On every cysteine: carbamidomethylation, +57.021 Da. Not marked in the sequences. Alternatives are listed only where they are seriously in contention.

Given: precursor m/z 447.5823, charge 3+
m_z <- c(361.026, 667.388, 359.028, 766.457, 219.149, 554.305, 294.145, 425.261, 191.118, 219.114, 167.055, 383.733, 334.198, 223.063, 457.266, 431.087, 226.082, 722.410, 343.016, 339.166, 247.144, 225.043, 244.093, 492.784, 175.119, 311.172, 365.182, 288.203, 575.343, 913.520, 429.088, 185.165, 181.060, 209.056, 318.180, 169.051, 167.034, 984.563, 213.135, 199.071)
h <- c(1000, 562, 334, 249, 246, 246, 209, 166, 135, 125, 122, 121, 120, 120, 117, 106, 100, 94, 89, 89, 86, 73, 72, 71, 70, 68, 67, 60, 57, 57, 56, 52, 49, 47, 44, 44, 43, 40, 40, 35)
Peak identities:
| m/z | ion |
|---|---|
| 175.119 | y1 |
| 213.135 | y3++ |
| 226.082 | b2-H2O |
| 244.093 | b2 |
| 288.203 | y2 |
| 318.180 | int. AFV |
| 334.198 | y5++ |
| 339.166 | b3-H2O |
| 383.733 | y6++ |
| 425.261 | y3 |
| 457.266 | y7++ |
| 492.784 | y8++ |
| 554.305 | y4 |
| 667.388 | y5 |
| 766.457 | y6 |
| 913.520 | y7 |
| 984.563 | y8 |
Proposed peptide: ENLAFVLEHLR
Chance of being right: 99%
Modifications: none; Chemical formula: C61H97N17O17; Precursor error: +0.2 ppm; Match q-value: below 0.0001; Source protein: GGDEF domain-containing protein (aq_387, O66708); Organism: Aquifex aeolicus; Stretches of unproven order: E1-N2

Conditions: The specimen is from Aquifex aeolicus. Conditions of this sample: strain: VF5; material: cells; medium: SME mineral medium with thiosulfate under H2/CO2; time: late exponential phase; extract: total protein extract (5% SDS), S-Trap digestion. Proteins were cut into peptides with trypsin. Which instrument and fragmentation? Q Exactive and HCD.